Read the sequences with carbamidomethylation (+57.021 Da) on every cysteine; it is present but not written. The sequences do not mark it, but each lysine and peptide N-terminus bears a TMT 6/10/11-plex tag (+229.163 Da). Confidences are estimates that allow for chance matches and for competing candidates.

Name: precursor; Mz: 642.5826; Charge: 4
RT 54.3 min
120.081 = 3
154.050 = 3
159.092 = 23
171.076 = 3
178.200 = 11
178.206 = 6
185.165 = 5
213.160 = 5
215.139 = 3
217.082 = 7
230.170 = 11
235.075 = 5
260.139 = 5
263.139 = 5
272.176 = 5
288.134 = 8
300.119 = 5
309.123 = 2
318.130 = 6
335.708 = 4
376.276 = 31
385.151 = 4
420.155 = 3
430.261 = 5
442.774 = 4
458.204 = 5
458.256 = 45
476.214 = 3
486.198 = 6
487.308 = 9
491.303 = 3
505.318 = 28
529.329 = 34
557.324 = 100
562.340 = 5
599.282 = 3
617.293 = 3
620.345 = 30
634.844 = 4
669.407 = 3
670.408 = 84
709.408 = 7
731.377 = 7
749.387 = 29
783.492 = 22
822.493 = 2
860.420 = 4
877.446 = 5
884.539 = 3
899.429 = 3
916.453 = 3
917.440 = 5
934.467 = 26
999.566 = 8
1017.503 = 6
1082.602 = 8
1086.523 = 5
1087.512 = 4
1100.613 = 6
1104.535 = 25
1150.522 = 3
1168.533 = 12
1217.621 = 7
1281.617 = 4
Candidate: GGNVLITDTWISM[+15.9949]GQEDEK
Estimated confidence: 99%
Mods: oxidation on M13; Protein: Ornithine transcarbamylase, mitochondrial (Otc, P11725); Organism: Mus musculus; Residues the ladder does not order: G1-N3, S12-M13
Fragment matches:
m/z 376.276: y1
m/z 505.318: y2
m/z 620.345: y3
m/z 749.387: y4
m/z 877.446: y5
m/z 934.467: y6
m/z 1168.533: y8
m/z 1281.617: y9
m/z 458.256: b3
m/z 557.324: b4
m/z 670.408: b5
m/z 783.492: b6
m/z 884.539: b7
m/z 999.566: b8
m/z 1100.613: b9
m/z 487.308: y2-H2O
m/z 731.377: y4-H2O
m/z 860.420: y5-NH3
m/z 916.453: y6-H2O
m/z 917.440: y6-NH3
m/z 1017.503: y7-CH4SO
m/z 1104.535: y8-CH4SO
m/z 1150.522: y8-H2O
m/z 1217.621: y9-CH4SO
m/z 1082.602: b9-H2O
m/z 430.261: a3
m/z 529.329: a4
m/z 185.165: internal-VL-CO
m/z 213.160: internal-VL
m/z 215.139: internal-IT
m/z 217.082: internal-TD
m/z 235.075: internal-SM[+15.9949]
m/z 260.139: internal-TW-CO
m/z 288.134: internal-TW
m/z 300.119: internal-TDT-H2O
m/z 318.130: internal-TDT
m/z 420.155: internal-SM[+15.9949]GQ
m/z 159.092: immonium W
m/z 230.170: tag ion

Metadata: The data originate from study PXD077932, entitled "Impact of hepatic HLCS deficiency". The analysed material came from Mus musculus. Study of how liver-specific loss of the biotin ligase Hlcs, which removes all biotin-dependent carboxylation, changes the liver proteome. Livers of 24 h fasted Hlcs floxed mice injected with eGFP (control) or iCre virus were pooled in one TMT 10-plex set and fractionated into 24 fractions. Recorded for this sample: run type: fraction series; material: liver; genotype: Hlcs floxed; time: 24 h fasted; tmt mix: eGFP-injected control and iCre-injected Hlcs liver knockout; fraction: 2. The sample was digested using trypsin. Fragment spectra were generated by HCD and measured on Orbitrap Fusion Lumos.